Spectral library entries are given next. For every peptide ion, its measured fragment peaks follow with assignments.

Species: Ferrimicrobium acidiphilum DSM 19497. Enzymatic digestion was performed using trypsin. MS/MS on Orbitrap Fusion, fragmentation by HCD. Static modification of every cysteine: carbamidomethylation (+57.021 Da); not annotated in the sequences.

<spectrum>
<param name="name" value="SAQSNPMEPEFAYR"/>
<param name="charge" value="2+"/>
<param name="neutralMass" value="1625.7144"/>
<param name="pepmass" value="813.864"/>
<mz>159.076 173.403 175.118 216.098 235.959 262.365 287.135 312.130 325.113 330.141 338.184 339.132 342.140 356.156 358.144 374.168 399.627 408.153 409.220 410.168 425.181 426.162 440.622 443.185 453.173 470.200 471.186 488.211 556.293 561.261 568.245 570.264 699.279 704.538 725.824 726.316 782.384 796.853 805.361 827.337 828.317 845.351 893.414 911.428 1042.470 1139.519 1154.987 1253.561 1329.164 1340.594</mz>
<relInt>3 2 1 2 1 1 5 2 2 3 2 1 2 2 3 2 1 1 3 1 2 3 1 2 5 7 2 5 2 1 1 7 2 1 4 1 47 2 2 2 2 4 1 10 8 100 1 11 1 20</relInt>
<annotation>"b2" "" "y1" "internal QS" "" "" "b3" "internal QSN-H2O" "" "internal QSN" "y2" "" "" "b4-H2O" "internal PME" "b4" "" "" "y3" "" "" "" "" "" "" "b5-H2O" "b5-NH3" "b5" "y4" "y9-H2O 2+" "" "y9 2+" "b7-NH3" "" "y12-H2O 2+" "y12-NH3 2+" "y6" "" "" "b8-H2O" "b8-NH3" "b8" "y7-H2O" "y7" "y8" "y9" "" "y10" "" "y11"</annotation>
</spectrum>
Reliability: 99%

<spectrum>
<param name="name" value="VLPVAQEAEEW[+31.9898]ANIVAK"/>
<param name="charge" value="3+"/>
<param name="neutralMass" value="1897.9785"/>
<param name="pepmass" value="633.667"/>
<mz>169.132 173.404 185.165 213.160 218.149 268.165 279.836 323.781 399.260 463.909 525.270 544.346 554.240 568.313 596.303 615.384 710.333 725.346 833.455 835.927 843.928 844.419 854.390 871.409 962.493 1091.538 1746.410</mz>
<relInt>10 100 32 20 24 16 11 14 14 13 27 27 15 14 20 17 14 19 24 14 36 33 16 17 44 49 16</relInt>
<annotation>"" "" "a2" "b2" "y2" "internal PVA" "" "" "" "" "internal PVAQE" "y5" "" "" "internal PVAQEA" "y6" "y12 2+" "" "y7" "" "y15 2+" "" "" "" "y8" "y9" ""</annotation>
</spectrum>
Reliability: 90%

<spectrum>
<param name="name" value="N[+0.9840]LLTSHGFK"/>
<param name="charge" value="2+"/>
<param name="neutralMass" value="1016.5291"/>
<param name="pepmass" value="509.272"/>
<mz>110.071 129.102 130.086 141.102 147.113 173.407 183.113 185.165 187.144 199.180 201.123 215.139 227.176 229.118 294.182 297.181 322.189 326.148 338.675 342.202 351.203 383.168 386.211 395.217 425.239 429.187 439.230 442.755 443.252 451.759 456.750 470.253 488.262 491.261 496.251 500.268 501.261 502.244 530.238 575.294 604.274 615.323 625.310 643.320 649.334 658.333 661.326 667.337 676.341 686.322 724.363 753.404 771.415 789.425 843.436 853.414 871.430 886.350 889.432 912.494</mz>
<relInt>1 3 2 1 5 2 3 2 2 2 97 3 1 58 3 2 1 1 3 8 11 2 4 35 2 1 2 3 5 9 2 1 10 3 2 12 1 1 4 25 4 2 1 4 1 4 2 1 100 1 3 1 9 97 1 1 4 2 1 2</relInt>
<annotation>"Imm-H" "y1-H2O" "y1-NH3" "" "y1" "" "" "" "internal LT-CO" "internal LL-CO" "a2" "internal LT" "internal LL" "b2" "y2" "" "" "internal TSH" "y6 2+" "b3" "y3" "internal TSHG" "y7-H2O 2+" "y7 2+" "b4-H2O" "internal SHGF" "internal LTSH" "y8-H2O 2+" "b4" "y8 2+" "" "y4-H2O" "y4" "" "" "parent-H2O 2+" "" "" "" "y5" "" "" "" "" "b6-H2O" "y6-H2O" "" "b6" "y6" "" "b7" "" "y7-H2O" "y7" "a8" "b8-H2O" "b8" "" "" ""</annotation>
</spectrum>
Reliability: 99%